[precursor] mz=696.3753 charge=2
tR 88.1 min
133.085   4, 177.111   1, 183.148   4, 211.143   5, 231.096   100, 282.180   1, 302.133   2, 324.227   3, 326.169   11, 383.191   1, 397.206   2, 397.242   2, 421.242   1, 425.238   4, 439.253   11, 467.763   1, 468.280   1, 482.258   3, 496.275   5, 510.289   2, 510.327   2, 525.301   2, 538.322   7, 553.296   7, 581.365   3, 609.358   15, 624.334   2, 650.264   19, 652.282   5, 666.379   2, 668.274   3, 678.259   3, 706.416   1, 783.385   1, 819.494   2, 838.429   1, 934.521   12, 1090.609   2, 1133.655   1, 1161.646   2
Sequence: PIIDVAPLDVGAPD
Match probability: 0.99
Mods: none | Precursor mass error: +1.2 ppm | Bond coverage: 10 of 13 | Protein match: Collagen alpha-1(I) chain (COL1A1, P02452) | Residues: 1438-1451 | Precursor neutral mass: 1390.736 Da | Stretches of unproven order: P1-I2, V10-G11, P13-D14
Peak identities:
133.085   4 <?>, 177.111   1 <?>, 183.148   4 <a2>, 211.143   5 <b2>, 231.096   100 <y2>, 282.180   1 <int APL>, 302.133   2 <y3>, 324.227   3 <b3>, 326.169   11 <int PLD>, 383.191   1 <int DVAP>, 397.206   2 <int APLD>, 397.242   2 <?>, 421.242   1 <b4-H2O>, 425.238   4 <int PLDV>, 439.253   11 <b4>, 467.763   1 <?>, 468.280   1 <?>, 482.258   3 <int PLDVG>, 496.275   5 <?>, 510.289   2 <?>, 510.327   2 <a5>, 525.301   2 <?>, 538.322   7 <b5>, 553.296   7 <int PLDVGA>, 581.365   3 <a6>, 609.358   15 <b6>, 624.334   2 <?>, 650.264   19 <?>, 652.282   5 <?>, 666.379   2 <?>, 668.274   3 <?>, 678.259   3 <?>, 706.416   1 <b7>, 783.385   1 <y8>, 819.494   2 <b8>, 838.429   1 <?>, 934.521   12 <b9>, 1090.609   2 <b11>, 1133.655   1 <a12>, 1161.646   2 <b12>

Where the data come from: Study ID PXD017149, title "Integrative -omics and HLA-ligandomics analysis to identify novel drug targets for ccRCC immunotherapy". Species of origin: Homo sapiens. Sample conditions: material: tumor tissue; clinical group: clear cell renal cell carcinoma; extract: HLA class II peptides (Tü39 and L243 immunoprecipitation). These are peptides measured without any protease digest. Acquisition: HCD on LTQ Orbitrap.